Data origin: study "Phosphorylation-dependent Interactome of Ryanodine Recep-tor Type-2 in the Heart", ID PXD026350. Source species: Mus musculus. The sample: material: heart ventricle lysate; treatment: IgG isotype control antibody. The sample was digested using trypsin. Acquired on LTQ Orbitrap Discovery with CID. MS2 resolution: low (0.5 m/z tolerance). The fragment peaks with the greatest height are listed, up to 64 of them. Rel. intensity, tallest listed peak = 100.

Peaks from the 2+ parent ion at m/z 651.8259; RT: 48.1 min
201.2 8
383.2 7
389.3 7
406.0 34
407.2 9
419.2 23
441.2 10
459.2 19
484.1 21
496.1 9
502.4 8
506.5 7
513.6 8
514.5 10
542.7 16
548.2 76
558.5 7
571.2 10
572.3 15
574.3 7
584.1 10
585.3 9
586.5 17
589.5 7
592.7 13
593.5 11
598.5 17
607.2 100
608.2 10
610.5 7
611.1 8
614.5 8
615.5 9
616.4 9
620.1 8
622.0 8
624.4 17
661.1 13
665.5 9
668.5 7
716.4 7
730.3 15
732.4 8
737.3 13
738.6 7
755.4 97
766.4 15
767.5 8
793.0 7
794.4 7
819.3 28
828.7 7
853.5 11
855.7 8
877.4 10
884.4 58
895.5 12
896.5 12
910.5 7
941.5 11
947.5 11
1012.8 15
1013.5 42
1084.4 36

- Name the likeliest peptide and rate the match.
  LELQSALEEAEA
Match confidence: 0.99

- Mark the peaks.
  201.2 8 y2-H2O
383.2 7 unknown
389.3 7 unknown
406.0 34 unknown
407.2 9 unknown
419.2 23 y4
441.2 10 unknown
459.2 19 unknown
484.1 21 b4
496.1 9 unknown
502.4 8 unknown
506.5 7 unknown
513.6 8 unknown
514.5 10 unknown
542.7 16 unknown
548.2 76 y5
558.5 7 unknown
571.2 10 b5
572.3 15 unknown
574.3 7 unknown
584.1 10 unknown
585.3 9 unknown
586.5 17 unknown
589.5 7 unknown
592.7 13 unknown
593.5 11 unknown
598.5 17 unknown
607.2 100 unknown
608.2 10 unknown
610.5 7 unknown
611.1 8 unknown
614.5 8 unknown
615.5 9 unknown
616.4 9 unknown
620.1 8 unknown
622.0 8 unknown
624.4 17 b6-H2O
661.1 13 y6
665.5 9 unknown
668.5 7 unknown
716.4 7 unknown
730.3 15 unknown
732.4 8 y7
737.3 13 b7-H2O
738.6 7 unknown
755.4 97 b7
766.4 15 unknown
767.5 8 unknown
793.0 7 unknown
794.4 7 unknown
819.3 28 y8
828.7 7 unknown
853.5 11 unknown
855.7 8 unknown
877.4 10 unknown
884.4 58 b8
895.5 12 unknown
896.5 12 unknown
910.5 7 unknown
941.5 11 unknown
947.5 11 y9
1012.8 15 unknown
1013.5 42 b9
1084.4 36 b10

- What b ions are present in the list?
  b4, b5, b7, b8, b9 and b10.

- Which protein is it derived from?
  Myosin-6 (Myh6, Q02566), residues 1540 to 1551 (other genes whose proteins hold it: 1).

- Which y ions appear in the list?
  y4, y5, y6, y7, y8 and y9.

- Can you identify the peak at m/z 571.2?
  m/z 571.2 is identified as b5, representing the first 5 residues (LELQS), charge 1+.